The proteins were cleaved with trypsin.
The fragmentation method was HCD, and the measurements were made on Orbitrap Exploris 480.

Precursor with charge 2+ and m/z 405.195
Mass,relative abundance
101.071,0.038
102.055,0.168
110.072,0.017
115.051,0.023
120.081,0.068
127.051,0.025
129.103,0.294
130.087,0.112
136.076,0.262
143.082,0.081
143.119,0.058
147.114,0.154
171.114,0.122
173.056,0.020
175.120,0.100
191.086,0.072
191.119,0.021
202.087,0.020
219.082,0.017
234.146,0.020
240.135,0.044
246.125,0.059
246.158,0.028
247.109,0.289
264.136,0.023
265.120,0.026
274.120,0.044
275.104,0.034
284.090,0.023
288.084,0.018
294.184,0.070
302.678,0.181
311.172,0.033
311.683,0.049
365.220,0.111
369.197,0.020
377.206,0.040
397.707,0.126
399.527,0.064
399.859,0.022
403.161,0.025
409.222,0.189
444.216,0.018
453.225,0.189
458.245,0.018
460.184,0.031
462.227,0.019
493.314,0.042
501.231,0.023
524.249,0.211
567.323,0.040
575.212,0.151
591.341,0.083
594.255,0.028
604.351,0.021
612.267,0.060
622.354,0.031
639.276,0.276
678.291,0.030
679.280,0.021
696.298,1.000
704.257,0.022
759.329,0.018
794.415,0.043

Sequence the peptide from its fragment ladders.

Given a precursor m/z of 405.195 and a charge of 2+, the neutral mass equals 808.375 Da.

The y-ion series, read from the C-terminus, with a start of 19.018 (water plus a proton):
y1 175.120: +156.102 = R
y2 246.158: +71.038 = A
y3 409.222: +163.064 = Y
y4 524.249: +115.027 = D
y5 639.276: +115.027 = D
y6 696.298: +57.022 = G
From the last y ion up to MH+: 113.08 = L/I

The peptide LGDDYAR is the match, with a theoretical mass of 808.372 Da. These steps cannot tell L from I.

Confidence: confident, 99%
Labelled peaks:
- imm Y, 136.076
- a2, 143.119
- b2, 171.114
- int GD, 173.056
- y1, 175.120
- y2, 246.158
- int GDD, 288.084
- y3, 409.222
- y4, 524.249
- y5, 639.276
- y6-H2O, 678.291
- y6, 696.298